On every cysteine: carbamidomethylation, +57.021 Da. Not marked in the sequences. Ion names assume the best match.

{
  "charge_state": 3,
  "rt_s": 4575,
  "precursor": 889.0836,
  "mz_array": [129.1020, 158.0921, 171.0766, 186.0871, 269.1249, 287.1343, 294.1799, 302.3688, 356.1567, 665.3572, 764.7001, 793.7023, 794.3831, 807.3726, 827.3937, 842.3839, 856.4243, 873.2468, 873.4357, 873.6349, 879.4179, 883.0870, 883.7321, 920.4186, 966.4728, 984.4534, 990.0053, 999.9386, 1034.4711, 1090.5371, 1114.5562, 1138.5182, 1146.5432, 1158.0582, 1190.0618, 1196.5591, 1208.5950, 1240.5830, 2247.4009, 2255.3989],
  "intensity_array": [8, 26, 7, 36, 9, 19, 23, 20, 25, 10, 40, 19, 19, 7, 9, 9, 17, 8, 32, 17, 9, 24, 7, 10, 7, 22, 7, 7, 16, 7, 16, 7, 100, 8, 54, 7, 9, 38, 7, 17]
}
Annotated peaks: 294.1799 [y2] | 665.3572 [y5] | 1090.5371 [y8] | 842.3839 [y13++] | 920.4186 [y14++] | 984.4534 [y15++] | 1146.5432 [y18++] | 1190.0618 [y19++] | 1240.5830 [y20++] | 827.3937 [y20+++] | 186.0871 [b2] | 287.1343 [b3] | 129.1020 [y1-H2O] | 1158.0582 [y19-CH4SO++] | 269.1249 [b3-H2O] | 356.1567 [b4-H2O] | 158.0921 [a2] | 883.0870 [prec-H2O+++]
Possible identities:
  NATSPQVQRPSFM[Oxidation]DYFDKQDFK (0.90)
Elemental formula: C118H173N31O38S
Calculated mass: 2664.2279 Da
Precursor error: +0.4 ppm
Bonds covered: 9 of 21
From protein: Serine/threonine-protein kinase 3 (STK3, Q13188)
Position in protein: 382-403
Taxon: Homo sapiens
Precursor neutral mass: 2664.229 Da
Residues the ladder does not order: N1-A2, P5-V7, P10-D14, Y15-D17, K18-D20, F21-K22

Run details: Sample source (organism): Homo sapiens. Conditions of this sample: material: cultured breast cancer cells. Proteolysis was carried out with trypsin. The data were collected using HCD fragmentation.